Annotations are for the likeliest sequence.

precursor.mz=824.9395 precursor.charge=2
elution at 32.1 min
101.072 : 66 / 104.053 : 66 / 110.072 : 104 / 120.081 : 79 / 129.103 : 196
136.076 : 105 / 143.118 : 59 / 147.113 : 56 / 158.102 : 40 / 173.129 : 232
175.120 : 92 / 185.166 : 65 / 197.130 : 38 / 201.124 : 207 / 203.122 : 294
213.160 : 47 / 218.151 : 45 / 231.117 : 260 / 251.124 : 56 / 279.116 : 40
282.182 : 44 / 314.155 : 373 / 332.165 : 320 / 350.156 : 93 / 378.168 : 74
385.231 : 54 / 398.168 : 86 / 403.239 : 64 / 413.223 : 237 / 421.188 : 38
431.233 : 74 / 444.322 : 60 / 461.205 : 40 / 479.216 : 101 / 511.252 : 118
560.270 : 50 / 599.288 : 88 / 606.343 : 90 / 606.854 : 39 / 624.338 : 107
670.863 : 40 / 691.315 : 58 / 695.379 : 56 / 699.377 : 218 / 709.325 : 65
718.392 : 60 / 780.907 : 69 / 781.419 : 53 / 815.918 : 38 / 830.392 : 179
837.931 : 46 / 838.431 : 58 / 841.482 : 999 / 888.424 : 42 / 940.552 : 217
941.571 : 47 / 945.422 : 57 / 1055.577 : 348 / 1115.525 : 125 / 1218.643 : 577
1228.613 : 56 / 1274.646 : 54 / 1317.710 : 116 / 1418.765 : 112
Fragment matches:
* 104.053 = imm(M)
* 129.103 = y1-H2O
* 136.076 = imm(Y)
* 147.113 = y1
* 197.130 = internal-VP
* 201.124 = y2-NH3
* 203.122 = a2
* 218.151 = y2
* 231.117 = b2
* 314.155 = b3-H2O
* 332.165 = b3
* 378.168 = internal-VYD
* 398.168 = internal-PAND
* 403.239 = a4
* 413.223 = b4-H2O
* 431.233 = b4
* 444.322 = y4
* 479.216 = internal-TVYD
* 511.252 = internal-PANDL
* 624.338 = internal-PANDLI
* 691.315 = b6-H2O
* 709.325 = b6
* 841.482 = y8
* 940.552 = y9
* 1055.577 = y10
* 1218.643 = y11
* 1317.710 = y12
* 1418.765 = y13
Proposed sequence: MVTVYDVPANDLIAK
Match confidence: 99%
Close rivals: none
Modifications: none
Calculated mass: 1647.8542 Da
Error: +6.2 ppm
Matched intensity: 67%
Cleavages seen: 9 of 14
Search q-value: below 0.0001
From protein: Small ribosomal subunit protein eS19 (rps19e, Q6M0W2)
Position in protein: 1-15
Taxon: Methanococcus maripaludis
Measured neutral mass: 1647.864 Da
Order not fixed by the main ion series: M1-V2, P8-D11

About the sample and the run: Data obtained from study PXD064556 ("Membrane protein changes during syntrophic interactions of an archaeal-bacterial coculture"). Organisms in this study: Nitratidesulfovibrio vulgaris str. Hildenborough and Methanococcus maripaludis S2. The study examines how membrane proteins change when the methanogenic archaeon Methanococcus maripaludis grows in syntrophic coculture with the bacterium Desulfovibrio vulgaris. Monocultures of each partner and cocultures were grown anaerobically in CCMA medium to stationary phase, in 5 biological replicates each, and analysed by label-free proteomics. Sample details: material: whole cells; medium: CCMA medium, anaerobic, 37 °C; time: stationary phase. Digestion was done with trypsin. The instrument in this experiment was Orbitrap Exploris 480; ions were fragmented by HCD.